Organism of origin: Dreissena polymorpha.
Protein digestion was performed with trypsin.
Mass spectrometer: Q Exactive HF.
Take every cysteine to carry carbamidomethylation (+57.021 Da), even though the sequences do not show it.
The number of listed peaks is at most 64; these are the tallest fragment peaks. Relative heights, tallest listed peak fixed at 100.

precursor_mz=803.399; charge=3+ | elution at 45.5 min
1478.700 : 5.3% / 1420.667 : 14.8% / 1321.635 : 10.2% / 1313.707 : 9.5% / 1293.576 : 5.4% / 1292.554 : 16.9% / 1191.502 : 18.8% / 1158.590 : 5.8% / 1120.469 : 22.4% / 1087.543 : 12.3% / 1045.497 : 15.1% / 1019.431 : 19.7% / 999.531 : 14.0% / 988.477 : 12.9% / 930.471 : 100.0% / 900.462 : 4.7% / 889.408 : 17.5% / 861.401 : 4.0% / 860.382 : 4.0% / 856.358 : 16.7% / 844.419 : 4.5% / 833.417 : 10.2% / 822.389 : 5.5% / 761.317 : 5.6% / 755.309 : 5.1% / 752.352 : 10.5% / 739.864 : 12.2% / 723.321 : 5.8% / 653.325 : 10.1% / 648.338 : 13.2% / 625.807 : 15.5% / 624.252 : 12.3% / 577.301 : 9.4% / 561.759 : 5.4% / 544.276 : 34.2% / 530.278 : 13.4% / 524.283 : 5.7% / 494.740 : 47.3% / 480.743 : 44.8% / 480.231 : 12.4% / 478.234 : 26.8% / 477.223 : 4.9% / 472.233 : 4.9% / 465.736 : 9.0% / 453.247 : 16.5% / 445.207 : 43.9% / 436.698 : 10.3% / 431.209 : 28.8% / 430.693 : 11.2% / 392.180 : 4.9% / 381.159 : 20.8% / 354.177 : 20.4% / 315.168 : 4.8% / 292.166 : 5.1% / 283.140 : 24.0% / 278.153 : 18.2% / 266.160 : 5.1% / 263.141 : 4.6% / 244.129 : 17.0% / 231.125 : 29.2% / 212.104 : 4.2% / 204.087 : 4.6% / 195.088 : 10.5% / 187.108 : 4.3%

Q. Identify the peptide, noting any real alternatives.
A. KHGHYEHVVYIDPGQAVAEMK 99%

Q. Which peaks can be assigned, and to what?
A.
195.088	internal-HG
263.141	internal-VY
266.160	b2
278.153	y2
283.140	internal-PGQ
354.177	internal-PGQA
392.180	internal-YID
436.698	b7-NH3^2+
445.207	b7^2+
453.247	internal-PGQAV
465.736	y9^2+
478.234	y4
494.740	b8^2+
524.283	internal-PGQAVA
544.276	b9^2+
577.301	y5
625.807	b10^2+
648.338	y6
739.864	b12^2+
752.352	b6
833.417	y8
889.408	b7
930.471	y9
988.477	b8
1045.497	y10
1087.543	b9
1158.590	y11
1321.635	y12
Looks chimeric with: SVGATATYTCSEGFR/2 at m/z 803.86, with b2 187.108, b3 244.129, b4 315.168, y6 755.309, y7 856.358, y8 1019.431, y9 1120.469, y10 1191.502, y11 1292.554